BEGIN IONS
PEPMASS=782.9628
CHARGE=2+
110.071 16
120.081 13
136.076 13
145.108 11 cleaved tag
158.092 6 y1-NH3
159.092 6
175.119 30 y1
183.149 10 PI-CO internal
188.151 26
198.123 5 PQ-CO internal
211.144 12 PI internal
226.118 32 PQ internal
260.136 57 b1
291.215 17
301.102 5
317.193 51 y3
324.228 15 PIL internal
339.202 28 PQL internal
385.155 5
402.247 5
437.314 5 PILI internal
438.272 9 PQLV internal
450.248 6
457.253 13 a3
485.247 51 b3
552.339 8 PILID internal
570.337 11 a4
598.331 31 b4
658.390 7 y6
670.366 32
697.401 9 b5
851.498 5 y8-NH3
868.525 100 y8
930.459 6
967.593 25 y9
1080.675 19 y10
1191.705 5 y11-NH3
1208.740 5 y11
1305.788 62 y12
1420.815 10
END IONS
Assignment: [+144.1021]-DPQLVPILIDAAR
Probability correct: 0.99
Could also be: none found
Mods: an iTRAQ 4-plex tag on the N-terminus
Bonds covered: 8 of 12
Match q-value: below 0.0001
From protein: Sterol-4-alpha-carboxylate 3-dehydrogenase, decarboxylating (Nsdhl, Q9R1J0)
Position in protein: 197-209
Neutral mass: 1563.911 Da

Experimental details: Source organism: Mus musculus. Sample conditions: material: sperm; itraq mix: Cmtm4 knockout and wild type. Protein cleavage by trypsin. Data were collected on Q Exactive.